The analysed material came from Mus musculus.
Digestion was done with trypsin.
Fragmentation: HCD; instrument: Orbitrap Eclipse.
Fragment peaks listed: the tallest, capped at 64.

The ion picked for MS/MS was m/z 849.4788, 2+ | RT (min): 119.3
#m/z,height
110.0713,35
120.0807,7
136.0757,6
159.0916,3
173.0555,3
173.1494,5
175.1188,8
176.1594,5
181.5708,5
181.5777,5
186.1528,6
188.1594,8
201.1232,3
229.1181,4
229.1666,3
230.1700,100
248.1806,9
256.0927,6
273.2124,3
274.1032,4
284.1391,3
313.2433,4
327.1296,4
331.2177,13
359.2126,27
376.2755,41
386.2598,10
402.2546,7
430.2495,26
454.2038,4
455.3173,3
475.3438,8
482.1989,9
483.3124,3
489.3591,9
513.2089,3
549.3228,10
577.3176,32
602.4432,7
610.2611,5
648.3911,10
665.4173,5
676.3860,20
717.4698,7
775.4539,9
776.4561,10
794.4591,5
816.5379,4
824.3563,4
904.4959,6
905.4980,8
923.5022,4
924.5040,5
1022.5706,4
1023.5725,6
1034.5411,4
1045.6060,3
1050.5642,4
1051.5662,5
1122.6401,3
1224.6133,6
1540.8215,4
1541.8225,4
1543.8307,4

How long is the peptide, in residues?
Number of residues: 10.

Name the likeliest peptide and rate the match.
[+229.1629]-EAFVVEEW[+3.9949]VK[+229.1629] [highly likely]

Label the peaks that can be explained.
whole tag (230.1700), y1 (376.2755), b3 (577.3176), b1 (359.2126), b2 (430.2495), b4 (676.3860), a1 (331.2177), y4-H2O (776.4561), a3 (549.3228), y3-NH3 (648.3911), b5 (775.4539), y2 (475.3438), y5-H2O (905.4980), imm(F) (120.0807), a2 (402.2546), b6 (904.4959), y3 (665.4173), y4 (794.4591), y6 (1022.5706), int(VE) (229.1181), y5 (923.5022), imm(W) (159.0916), int(VE-CO) (201.1232)

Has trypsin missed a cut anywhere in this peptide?
The peptide contains none.

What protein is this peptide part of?
Coatomer subunit beta' (Copb2, O55029), residues 803 to 812.

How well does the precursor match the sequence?
The calculated m/z equals 849.4794; accordingly, the error equals -0.7 ppm.